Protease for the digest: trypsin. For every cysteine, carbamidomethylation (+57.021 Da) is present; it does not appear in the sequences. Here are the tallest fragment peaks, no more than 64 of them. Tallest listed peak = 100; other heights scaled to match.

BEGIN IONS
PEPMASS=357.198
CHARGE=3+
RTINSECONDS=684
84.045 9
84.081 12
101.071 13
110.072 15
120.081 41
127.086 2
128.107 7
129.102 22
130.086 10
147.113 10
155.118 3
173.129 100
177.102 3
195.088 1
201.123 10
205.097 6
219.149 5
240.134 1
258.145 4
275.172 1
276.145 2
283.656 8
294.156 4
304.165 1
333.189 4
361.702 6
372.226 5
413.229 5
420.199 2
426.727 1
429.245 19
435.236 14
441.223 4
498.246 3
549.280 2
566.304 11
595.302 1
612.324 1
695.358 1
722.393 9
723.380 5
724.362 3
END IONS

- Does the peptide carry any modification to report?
  No modifications to list.

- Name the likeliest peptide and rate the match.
  TVFGVHGPQK
Match confidence: 0.99
Runners-up: none found

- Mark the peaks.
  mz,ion
84.045,Q-NH3 immonium
84.081,K-NH3 immonium
101.071,Q immonium
110.072,H immonium
120.081,F immonium
129.102,y1-H2O
130.086,y1-NH3
147.113,y1
173.129,a2
177.102,internal FG-CO
195.088,internal HG
201.123,b2
205.097,internal FG
258.145,y2-NH3
275.172,y2
283.656,y5(2+)
294.156,internal GVH
304.165,internal VFG
333.189,y6(2+)
361.702,y7(2+)
372.226,y3
420.199,internal HGPQ
429.245,y4
435.236,y8(2+)
441.223,internal FGVH
549.280,y5-NH3
566.304,y5
722.393,y7

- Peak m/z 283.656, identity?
  Identity of m/z 283.656: y5(2+) - the last 5 residues (HGPQK), charge 2+.